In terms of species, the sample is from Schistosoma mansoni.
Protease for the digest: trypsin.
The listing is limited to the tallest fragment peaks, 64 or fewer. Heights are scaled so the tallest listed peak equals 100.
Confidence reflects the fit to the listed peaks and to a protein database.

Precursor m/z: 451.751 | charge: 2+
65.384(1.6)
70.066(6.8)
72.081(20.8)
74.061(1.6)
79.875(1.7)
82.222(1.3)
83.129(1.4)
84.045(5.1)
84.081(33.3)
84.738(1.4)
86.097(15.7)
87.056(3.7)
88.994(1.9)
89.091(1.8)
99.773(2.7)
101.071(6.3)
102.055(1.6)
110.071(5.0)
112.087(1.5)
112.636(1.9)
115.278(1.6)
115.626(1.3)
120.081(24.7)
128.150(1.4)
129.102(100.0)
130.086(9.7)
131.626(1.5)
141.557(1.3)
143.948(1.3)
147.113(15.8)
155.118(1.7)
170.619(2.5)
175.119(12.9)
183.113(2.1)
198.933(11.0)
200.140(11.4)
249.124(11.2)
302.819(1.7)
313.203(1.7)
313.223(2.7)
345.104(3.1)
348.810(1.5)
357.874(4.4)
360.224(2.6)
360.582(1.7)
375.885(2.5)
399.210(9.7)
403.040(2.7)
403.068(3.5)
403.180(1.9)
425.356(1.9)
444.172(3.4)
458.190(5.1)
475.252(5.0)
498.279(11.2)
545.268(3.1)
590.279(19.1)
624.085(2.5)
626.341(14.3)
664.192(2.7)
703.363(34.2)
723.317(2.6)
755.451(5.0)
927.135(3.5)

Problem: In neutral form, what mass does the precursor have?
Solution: Subtract 1.00728 from the m/z and multiply the result by 2: 901.487 Da.

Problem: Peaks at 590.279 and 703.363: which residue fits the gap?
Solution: With a residue mass of 113.084, leucine or isoleucine (L/I) matches the gap of 113.084.

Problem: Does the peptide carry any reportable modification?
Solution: No, nothing to report.

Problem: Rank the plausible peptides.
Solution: AKIDDNVK, probability 0.99

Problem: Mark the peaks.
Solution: imm. V (72.081); imm. K-NH3 (84.081); imm. L/I (86.097); imm. N (87.056); y1-H2O+ (129.102); y1-NH3+ (130.086); y1+ (147.113); b2-NH3+ (183.113); b2+ (200.140); b3+ (313.223); internal-DDN (345.104); y3+ (360.224); internal-DDNV (444.172); internal-IDDN (458.190); y4+ (475.252); y5+ (590.279); y6+ (703.363)

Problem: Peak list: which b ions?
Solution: b2 and b3.